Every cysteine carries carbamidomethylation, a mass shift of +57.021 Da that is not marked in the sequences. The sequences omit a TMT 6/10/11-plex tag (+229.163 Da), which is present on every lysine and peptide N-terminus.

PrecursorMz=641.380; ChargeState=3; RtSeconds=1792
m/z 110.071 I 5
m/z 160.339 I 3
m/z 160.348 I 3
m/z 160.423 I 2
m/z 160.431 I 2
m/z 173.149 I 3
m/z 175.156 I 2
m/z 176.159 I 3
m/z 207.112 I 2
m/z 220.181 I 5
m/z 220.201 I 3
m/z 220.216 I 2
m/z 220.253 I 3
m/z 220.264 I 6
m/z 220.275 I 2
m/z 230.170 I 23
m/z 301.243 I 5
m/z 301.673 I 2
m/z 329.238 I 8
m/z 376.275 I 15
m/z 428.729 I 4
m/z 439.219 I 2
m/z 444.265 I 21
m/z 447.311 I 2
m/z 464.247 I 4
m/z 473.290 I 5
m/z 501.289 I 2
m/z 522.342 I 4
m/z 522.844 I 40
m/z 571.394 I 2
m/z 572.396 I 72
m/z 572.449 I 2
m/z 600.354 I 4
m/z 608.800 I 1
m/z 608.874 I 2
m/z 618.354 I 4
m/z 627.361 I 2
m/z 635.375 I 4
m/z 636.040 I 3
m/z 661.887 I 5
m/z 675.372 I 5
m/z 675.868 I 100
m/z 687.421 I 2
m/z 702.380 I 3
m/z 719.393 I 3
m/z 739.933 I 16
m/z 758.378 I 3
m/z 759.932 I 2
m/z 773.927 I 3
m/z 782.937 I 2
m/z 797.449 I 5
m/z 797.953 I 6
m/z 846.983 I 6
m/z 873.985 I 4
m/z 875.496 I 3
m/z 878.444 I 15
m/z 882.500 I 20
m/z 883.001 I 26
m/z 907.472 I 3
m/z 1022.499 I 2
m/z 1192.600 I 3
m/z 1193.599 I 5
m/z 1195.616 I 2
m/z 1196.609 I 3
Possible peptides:
* VDGVYDKDPVK, probability 99%
Modifications: only the fixed ones
Backbone bonds with an ion: 8 of 10
Species: Oceanidesulfovibrio marinus
Peak annotations: y1 +K at 376.275; y3 +PV at 572.396; y4 +D at 687.421; y5²⁺ +K at 522.844; y7²⁺ +YD at 661.887; y9²⁺ +GV at 739.933; y10²⁺ +D at 797.449; b1 +V at 329.238; b2 +D at 444.265; b3 +G at 501.289; b4 +V at 600.354; b6 +YD at 878.444; b7²⁺ +K at 618.354; b8²⁺ +D at 675.868; b10²⁺ +PV at 773.927; a1 at 301.243; a3 at 473.290; parent-H2O³⁺ at 635.375; whole tag at 230.170; y10²⁺ isotope at 797.953

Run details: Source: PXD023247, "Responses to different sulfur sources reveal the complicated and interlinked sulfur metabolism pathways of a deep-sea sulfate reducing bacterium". The sample was sourced from Oceanidesulfovibrio marinus. Recorded for this sample: run type: fraction series; strain: CS1; material: cells. Proteolysis: trypsin. Acquired on Q Exactive Plus with HCD.